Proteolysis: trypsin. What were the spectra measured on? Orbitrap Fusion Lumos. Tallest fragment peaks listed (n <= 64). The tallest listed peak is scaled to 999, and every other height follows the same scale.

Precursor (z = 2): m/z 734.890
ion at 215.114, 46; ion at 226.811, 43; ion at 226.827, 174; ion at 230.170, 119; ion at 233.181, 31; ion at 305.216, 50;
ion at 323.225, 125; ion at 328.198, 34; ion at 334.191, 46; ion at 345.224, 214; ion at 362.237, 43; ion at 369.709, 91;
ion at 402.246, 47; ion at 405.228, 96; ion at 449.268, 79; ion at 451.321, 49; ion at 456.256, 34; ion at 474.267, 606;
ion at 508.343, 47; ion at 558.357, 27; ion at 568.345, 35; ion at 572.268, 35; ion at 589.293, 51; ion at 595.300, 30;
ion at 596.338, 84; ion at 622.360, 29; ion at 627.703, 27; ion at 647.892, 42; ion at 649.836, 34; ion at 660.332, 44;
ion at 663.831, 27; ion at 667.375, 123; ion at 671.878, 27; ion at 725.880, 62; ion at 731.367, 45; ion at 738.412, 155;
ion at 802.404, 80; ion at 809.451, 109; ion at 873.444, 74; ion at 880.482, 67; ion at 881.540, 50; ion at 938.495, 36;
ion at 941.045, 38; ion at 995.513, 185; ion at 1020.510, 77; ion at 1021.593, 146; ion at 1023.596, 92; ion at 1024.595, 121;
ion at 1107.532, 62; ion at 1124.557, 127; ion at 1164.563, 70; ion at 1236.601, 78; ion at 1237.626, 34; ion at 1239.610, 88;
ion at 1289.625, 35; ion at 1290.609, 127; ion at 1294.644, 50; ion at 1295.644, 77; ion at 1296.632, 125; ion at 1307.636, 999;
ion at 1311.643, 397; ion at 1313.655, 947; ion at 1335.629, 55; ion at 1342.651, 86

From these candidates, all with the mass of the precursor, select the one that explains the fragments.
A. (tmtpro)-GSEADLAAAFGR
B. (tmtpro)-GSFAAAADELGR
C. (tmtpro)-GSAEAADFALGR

Select B ((tmtpro)-GSFAAAADELGR).

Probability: 99%
Identified fragments:
- y2-17, 215.11
- tag ion, 305.22
- y3-17, 328.20
- y3, 345.22
- b1, 362.24
- b2, 449.27
- y4-18, 456.26
- y4, 474.27
- a3, 568.35
- y5-17, 572.27
- y5, 589.29
- b3, 596.34
- y6, 660.33
- b4, 667.38
- p-18^2+, 725.88
- y7, 731.37
- b5, 738.41
- y8, 802.40
- b6, 809.45
- y9, 873.44
- b7, 880.48
- b8, 995.51
- y10, 1020.51
- y11, 1107.53
- b9, 1124.56
- b10, 1237.63
- b11, 1294.64
- b11 13C, 1295.64